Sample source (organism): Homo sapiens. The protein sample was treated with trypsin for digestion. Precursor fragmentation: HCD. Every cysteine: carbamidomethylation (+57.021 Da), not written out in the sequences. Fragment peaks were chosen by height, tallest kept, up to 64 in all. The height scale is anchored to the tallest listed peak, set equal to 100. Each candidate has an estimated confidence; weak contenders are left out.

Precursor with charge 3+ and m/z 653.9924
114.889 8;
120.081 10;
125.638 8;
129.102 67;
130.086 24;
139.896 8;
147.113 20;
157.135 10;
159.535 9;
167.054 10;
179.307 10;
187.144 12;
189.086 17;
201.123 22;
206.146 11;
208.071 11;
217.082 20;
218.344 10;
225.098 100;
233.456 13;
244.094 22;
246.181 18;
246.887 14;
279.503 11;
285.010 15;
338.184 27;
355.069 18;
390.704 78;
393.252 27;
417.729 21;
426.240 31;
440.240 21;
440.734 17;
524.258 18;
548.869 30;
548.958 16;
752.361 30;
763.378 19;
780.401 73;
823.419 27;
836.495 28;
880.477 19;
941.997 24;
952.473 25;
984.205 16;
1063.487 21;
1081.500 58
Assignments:
ion	m/z
y1+ +K	147.11
y2+ +V	246.18
y3+ +F	393.25
y7+	823.42
y8+ +E	952.47
y9+ +E	1081.50
b7+	780.40
b7++	390.70
b8++ +V	440.24
y1-H2O+	129.10
y1-NH3+	130.09
y9-H2O+	1063.49
b7-NH3+	763.38
SHI internal	338.18
imm F	120.08
Best hit: KSHIANEVEEN(deam)DSIFVK
P(correct): 90%
Could also be: none close
Calculated mass: 1958.9585 Da; Share of listed intensity explained: 46%; Bond coverage: 7 of 16; Source protein: Fanconi anemia group D2 protein (FANCD2, Q9BXW9); Location: 34-50; Observed mass: 1958.955 Da; Stretches of unproven order: K1-E7, N11-I14